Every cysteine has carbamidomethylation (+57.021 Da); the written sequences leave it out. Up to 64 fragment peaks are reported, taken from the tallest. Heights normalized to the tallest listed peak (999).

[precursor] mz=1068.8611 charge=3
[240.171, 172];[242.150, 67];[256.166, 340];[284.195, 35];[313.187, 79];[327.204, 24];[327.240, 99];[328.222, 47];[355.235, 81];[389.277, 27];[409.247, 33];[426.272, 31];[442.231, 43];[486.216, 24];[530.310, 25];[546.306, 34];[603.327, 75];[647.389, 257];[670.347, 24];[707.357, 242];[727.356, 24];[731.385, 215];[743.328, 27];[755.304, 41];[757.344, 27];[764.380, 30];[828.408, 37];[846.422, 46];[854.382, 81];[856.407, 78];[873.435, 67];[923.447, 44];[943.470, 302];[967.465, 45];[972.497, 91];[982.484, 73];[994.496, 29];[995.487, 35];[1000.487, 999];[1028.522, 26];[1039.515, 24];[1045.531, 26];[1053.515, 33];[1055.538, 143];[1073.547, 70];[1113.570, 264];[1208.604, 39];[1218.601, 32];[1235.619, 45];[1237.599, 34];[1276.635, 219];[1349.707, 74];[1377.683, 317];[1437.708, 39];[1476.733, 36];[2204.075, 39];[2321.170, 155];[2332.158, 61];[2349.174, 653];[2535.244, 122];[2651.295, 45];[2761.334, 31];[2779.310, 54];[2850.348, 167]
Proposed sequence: no peptide assigned

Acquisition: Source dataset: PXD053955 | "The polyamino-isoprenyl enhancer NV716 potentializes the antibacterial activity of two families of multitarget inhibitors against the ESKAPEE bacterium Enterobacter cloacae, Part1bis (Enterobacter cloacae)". Sample organism: Enterobacter cloacae. The study tests whether the membrane-permeabilizing enhancer NV716 lets oxadiazolone (OX) and cyclipostin/cyclophostin (CyC) inhibitors act on Enterobacter cloacae. It identifies their protein targets by click-chemistry activity-based protein profiling. Cultures were treated with alkyne probes iBPyneOX or CyC32yne plus NV716, or DMSO plus NV716 as the control. Biotin-clicked proteins were enriched on streptavidin and compared by label-free quantification. Experimental condition: strain: ATCC 23355; material: cell lysate; extract: streptavidin enrichment of click-labelled proteins. Protease used: trypsin. Acquired on Q Exactive Plus. Where isotope peaks gave a fragment's charge, it was converted to its singly charged m/z.